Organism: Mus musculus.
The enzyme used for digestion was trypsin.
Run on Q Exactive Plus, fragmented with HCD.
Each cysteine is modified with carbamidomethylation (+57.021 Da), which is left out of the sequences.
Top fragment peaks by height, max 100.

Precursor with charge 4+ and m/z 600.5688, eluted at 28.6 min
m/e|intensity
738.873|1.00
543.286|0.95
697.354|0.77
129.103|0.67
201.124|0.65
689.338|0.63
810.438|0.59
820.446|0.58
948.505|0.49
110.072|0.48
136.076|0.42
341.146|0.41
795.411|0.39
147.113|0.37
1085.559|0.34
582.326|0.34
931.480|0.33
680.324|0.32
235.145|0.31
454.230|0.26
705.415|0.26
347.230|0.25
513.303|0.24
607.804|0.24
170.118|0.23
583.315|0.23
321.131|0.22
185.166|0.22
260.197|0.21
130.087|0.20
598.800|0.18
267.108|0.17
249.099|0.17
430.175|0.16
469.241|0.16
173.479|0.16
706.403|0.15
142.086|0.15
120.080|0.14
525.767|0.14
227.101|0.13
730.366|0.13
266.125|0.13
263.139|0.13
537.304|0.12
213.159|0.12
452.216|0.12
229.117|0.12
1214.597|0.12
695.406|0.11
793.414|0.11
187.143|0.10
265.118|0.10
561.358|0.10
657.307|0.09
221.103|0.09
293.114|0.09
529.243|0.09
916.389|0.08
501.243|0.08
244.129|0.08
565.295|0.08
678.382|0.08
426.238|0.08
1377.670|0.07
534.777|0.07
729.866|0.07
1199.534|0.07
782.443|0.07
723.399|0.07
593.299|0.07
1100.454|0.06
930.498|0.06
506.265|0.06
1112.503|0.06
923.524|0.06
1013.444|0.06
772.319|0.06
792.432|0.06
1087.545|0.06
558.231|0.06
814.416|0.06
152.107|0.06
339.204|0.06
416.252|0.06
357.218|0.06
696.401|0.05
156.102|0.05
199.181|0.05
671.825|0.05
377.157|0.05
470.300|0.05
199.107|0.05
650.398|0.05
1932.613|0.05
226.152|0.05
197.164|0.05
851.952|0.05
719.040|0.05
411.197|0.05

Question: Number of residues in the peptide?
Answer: Length: 20 residues.

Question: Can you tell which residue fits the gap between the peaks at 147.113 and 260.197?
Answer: The spacing of 113.084 matches leucine or isoleucine (L/I), whose residue mass is 113.084.

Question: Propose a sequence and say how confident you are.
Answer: DIKPENLLVYEHQDGSK(hib)SLK (90%)

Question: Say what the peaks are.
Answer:
738.873	y12++
543.286	y9++
697.354	b6+
129.103	y1-H2O+
201.124	a2+
689.338	y11++
810.438	b7+
820.446	y7+
948.505	y8+
110.072	H immonium
136.076	Y immonium
341.146	int(PEN)
795.411	y13++
147.113	y1+
1085.559	y9+
931.480	y8-NH3+
680.324	b6-NH3+
235.145	int(VY-CO)
454.230	int(PENL)
705.415	y6+
347.230	y3+
607.804	y10++
583.315	b5+
185.166	int(LV-CO)
260.197	y2+
130.087	y1-NH3+
598.800	y10-H2O++
267.108	int(EH)
249.099	int(EH-H2O)
430.175	int(YEH)
469.241	int(KPEN)
227.101	int(PE)
730.366	y12-NH3++
266.125	int(HQ)
263.139	int(VY)
213.159	int(LV)
229.117	b2+
1214.597	y10+
793.414	b7-NH3+
265.118	int(YE-CO)
561.358	y4+
293.114	int(YE)
529.243	int(VYEH)
565.295	b5-H2O+
1377.670	y11+
534.777	y9-NH3++
729.866	y12-H2O++
782.443	a7+
930.498	y8-H2O+
923.524	b8+
792.432	b7-H2O+
558.231	int(YEHQ)
339.204	b3-H2O+
357.218	b3+
199.107	int(PE-CO)
851.952	y14++